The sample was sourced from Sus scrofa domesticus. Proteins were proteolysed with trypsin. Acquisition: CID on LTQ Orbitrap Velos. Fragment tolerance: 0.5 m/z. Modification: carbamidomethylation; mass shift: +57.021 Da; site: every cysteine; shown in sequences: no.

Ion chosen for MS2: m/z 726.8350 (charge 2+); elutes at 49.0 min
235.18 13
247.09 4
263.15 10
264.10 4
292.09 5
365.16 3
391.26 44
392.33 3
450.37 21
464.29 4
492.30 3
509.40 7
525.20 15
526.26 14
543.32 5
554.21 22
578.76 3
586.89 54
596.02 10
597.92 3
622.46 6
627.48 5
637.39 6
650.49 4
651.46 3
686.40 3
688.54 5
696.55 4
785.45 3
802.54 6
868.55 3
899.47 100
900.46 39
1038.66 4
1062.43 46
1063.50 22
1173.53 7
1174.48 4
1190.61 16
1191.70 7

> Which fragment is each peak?
a2+ = 235.18 | b2+ = 263.15 | y3+ = 365.16 | b3+ = 391.26 | b3+ M+1 = 392.33 | y7++ = 450.37 | y4+ = 525.20 | b4+ = 554.21 | y9++ = 596.02 | y5+ = 688.54 | y6-NH3+ = 785.45 | y6+ = 802.54 | y7+ = 899.47 | y7+ M+1 = 900.46 | y8+ = 1062.43 | y8+ M+1 = 1063.50 | y9-NH3+ = 1173.53 | y9-NH3+ M+1 = 1174.48 | y9+ = 1190.61 | y9+ M+1 = 1191.70

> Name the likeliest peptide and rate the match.
YVQYPNYCAFK
Probability: 99%
Competing matches: none found

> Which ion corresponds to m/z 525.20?
m/z 525.20 is identified as y4+, representing the last 4 residues (CAFK), charge 1+.

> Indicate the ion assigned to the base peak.
mz=899.47; ion=y7+; description=the last 7 residues (PNYCAFK), charge 1+